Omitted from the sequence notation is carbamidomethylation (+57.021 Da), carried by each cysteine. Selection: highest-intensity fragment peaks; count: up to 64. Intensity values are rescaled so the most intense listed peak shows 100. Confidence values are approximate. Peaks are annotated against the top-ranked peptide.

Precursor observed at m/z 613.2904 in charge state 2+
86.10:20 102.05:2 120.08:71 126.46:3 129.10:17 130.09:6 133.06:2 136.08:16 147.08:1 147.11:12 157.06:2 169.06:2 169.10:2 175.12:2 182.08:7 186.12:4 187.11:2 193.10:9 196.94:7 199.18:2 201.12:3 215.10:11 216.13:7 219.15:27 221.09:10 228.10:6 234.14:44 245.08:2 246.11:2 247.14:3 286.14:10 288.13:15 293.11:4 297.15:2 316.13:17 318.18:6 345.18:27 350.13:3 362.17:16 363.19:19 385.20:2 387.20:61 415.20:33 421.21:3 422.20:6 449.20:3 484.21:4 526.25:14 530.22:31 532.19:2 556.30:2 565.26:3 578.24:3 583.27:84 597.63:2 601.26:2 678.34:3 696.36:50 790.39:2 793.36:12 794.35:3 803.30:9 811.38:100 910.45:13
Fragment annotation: y1 +K = 147.11; y2 +S = 234.14; y3 +E = 363.19; y4 +Y = 526.25; y5 +G = 583.27; y6 +L = 696.36; y7 +D = 811.38; y8 +V = 910.45; b2 +(-17.03)-QG = 169.06; b3 +F = 316.13; b4 +V = 415.20; b5 +D = 530.22; y1-H2O = 129.10; y1-NH3 = 130.09; y2-H2O = 216.13; y3-H2O = 345.18; y5-H2O = 565.26; y6-H2O = 678.34; a3 = 288.13; a4 = 387.20; int. VD-CO = 187.11; int. GY-CO = 193.10; int. VD = 215.10; int. FV-CO = 219.15; int. GY = 221.09; int. FV = 247.14; int. DLG = 286.14; int. YE = 293.11; int. GYE = 350.13; int. FVD = 362.17; int. DLGY = 449.20; immonium L/I = 86.10; immonium E = 102.05; immonium F = 120.08; immonium Y = 136.08
Interpretation: (-17.03)-QGFVDLGYESK
Certainty: 99%
Modifications: cyclisation to pyroglutamate on the N-terminus
Monoisotopic mass: 1224.5663 Da
Intensity explained: 88%
Bonds covered: 9 of 10
Source protein: Guanine nucleotide exchange factor synembryn (SMACR_04831, A0A8S8ZYK4)
Position in protein: 97-107
Measured neutral mass: 1224.566 Da
Residues the ladder does not order: Q1-G2

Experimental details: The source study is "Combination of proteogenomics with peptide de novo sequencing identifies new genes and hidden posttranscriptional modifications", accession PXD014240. Organism: Sordaria macrospora. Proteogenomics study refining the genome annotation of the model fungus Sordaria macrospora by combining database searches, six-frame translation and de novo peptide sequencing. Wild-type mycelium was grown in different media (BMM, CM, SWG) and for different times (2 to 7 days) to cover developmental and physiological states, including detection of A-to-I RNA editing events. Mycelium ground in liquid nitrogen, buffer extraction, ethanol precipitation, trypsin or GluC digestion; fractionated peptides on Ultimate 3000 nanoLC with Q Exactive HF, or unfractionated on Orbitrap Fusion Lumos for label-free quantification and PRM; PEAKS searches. Sample details: strain: R19027 (wild type); genotype: wild type; genome: PRJNA391581; material: mycelium; time: 7 days; medium: BMM liquid medium; method: trypsin digestion, pH 8. For digestion, trypsin was used.